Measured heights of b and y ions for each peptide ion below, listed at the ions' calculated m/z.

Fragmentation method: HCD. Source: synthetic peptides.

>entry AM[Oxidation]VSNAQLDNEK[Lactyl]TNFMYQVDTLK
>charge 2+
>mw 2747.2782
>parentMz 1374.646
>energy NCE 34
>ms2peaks
147.113 (303) <y1>
219.080 (999) <b2>
260.197 (267) <y2>
318.148 (574) <b3>
361.245 (376) <y3>
405.180 (220) <b4>
476.271 (645) <y4>
519.223 (254) <b5>
575.340 (684) <y5>
590.260 (678) <b6>
703.398 (512) <y6>
718.319 (192) <b7>
866.462 (855) <y7>
997.502 (393) <y8>
1144.571 (158) <y9>
1258.614 (197) <y10>
1559.777 (249) <y12>

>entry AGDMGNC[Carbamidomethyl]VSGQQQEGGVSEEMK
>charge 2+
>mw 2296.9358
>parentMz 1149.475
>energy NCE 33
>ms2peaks
147.113 (170) <y1>
244.093 (348) <b3>
278.153 (328) <y2>
407.196 (238) <y3>
536.238 (203) <y4>
623.271 (757) <y5>
706.228 (124) <b7>
722.339 (170) <y6>
779.360 (272) <y7>
836.382 (856) <y8>
965.424 (421) <y9>
1093.483 (273) <y10>
1221.542 (301) <y11>
1406.622 (494) <y13>
1493.654 (999) <y14>
1592.722 (243) <y15>
1752.753 (164) <y16>

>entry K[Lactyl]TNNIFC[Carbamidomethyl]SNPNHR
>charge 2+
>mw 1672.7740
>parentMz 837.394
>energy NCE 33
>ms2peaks
175.119 (491) <y1>
302.171 (459) <b2>
312.178 (254) <y2>
416.214 (260) <b3>
426.221 (72) <y3>
523.274 (999) <y4>
530.257 (601) <b4>
637.316 (371) <y5>
643.341 (446) <b5>
724.349 (614) <y6>
790.409 (56) <b6>

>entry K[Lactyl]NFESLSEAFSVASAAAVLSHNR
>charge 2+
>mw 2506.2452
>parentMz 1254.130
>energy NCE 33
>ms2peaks
175.119 (228) <y1>
289.162 (166) <y2>
315.166 (819) <b2>
426.221 (174) <y3>
462.235 (613) <b3>
513.253 (477) <y4>
591.277 (252) <b4>
626.337 (496) <y5>
678.309 (115) <b5>
725.405 (200) <y6>
791.393 (64) <b6>
796.442 (306) <y7>
867.480 (416) <y8>
878.425 (58) <b7>
938.517 (191) <y9>
1025.549 (542) <y10>
1078.505 (97) <b9>
1096.586 (969) <y11>
1195.654 (303) <y12>
1282.686 (999) <y13>
1429.755 (795) <y14>
1500.792 (776) <y15>
1629.834 (272) <y16>
1716.866 (469) <y17>
1829.950 (167) <y18>
1916.982 (137) <y19>

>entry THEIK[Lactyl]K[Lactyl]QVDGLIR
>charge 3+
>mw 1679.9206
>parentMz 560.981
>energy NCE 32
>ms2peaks
175.119 (909) <y1>
201.147 (16) <y3 2+>
239.114 (147) <b2>
287.171 (181) <y5 2+>
288.203 (342) <y2>
336.706 (34) <y6 2+>
368.156 (314) <b3>
401.287 (52) <y3>
441.240 (259) <b6 2+>
458.309 (536) <y4>
481.241 (473) <b4>
505.269 (427) <b7 2+>
573.336 (888) <y5>
672.404 (706) <y6>
681.357 (999) <b5>
721.914 (19) <y11 2+>
800.462 (366) <y7>
881.473 (163) <b6>
1000.579 (133) <y8>
1009.531 (17) <b7>

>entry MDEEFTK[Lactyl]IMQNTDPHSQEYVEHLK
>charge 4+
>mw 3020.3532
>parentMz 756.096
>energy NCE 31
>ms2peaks
147.113 (331) <y1>
199.132 (25) <y3 2+>
247.075 (221) <b2>
260.197 (286) <y2>
313.187 (254) <y5 2+>
376.117 (149) <b3>
397.256 (264) <y3>
456.230 (37) <y11 3+>
505.160 (131) <b4>
526.298 (89) <y4>
533.742 (12) <b8 2+>
625.367 (22) <y5>
635.315 (105) <y10 2+>
652.228 (86) <b5>
652.635 (24) <y16 3+>
663.291 (59) <b10 2+>
683.841 (999) <y11 2+>
690.330 (14) <y17 3+>
702.303 (65) <b17 3+>
720.313 (28) <b11 2+>
741.355 (75) <y12 2+>
753.276 (190) <b6>
757.035 (66) <y18 3+>
788.430 (103) <y6>
791.878 (62) <y13 2+>
848.900 (250) <y14 2+>
912.929 (195) <y15 2+>
917.473 (80) <y7>
953.392 (187) <b7>
978.449 (552) <y16 2+>
1034.991 (52) <y17 2+>
1045.531 (67) <y8>
1066.476 (219) <b8>
1132.563 (256) <y9>
1135.050 (12) <y18 2+>
1259.108 (21) <y20 2+>
1366.675 (236) <y11>
1696.792 (29) <y14>

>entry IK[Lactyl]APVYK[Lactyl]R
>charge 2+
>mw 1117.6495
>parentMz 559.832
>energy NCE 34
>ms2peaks
175.119 (214) <y1>
314.207 (349) <b2>
367.713 (117) <y5 2+>
375.235 (22) <y2>
385.245 (148) <b3>
403.232 (23) <y6 2+>
503.290 (10) <y7 2+>
538.298 (86) <y3>
637.367 (43) <y4>
734.420 (926) <y5>
805.457 (999) <y6>
944.545 (8) <b7>
1005.573 (159) <y7>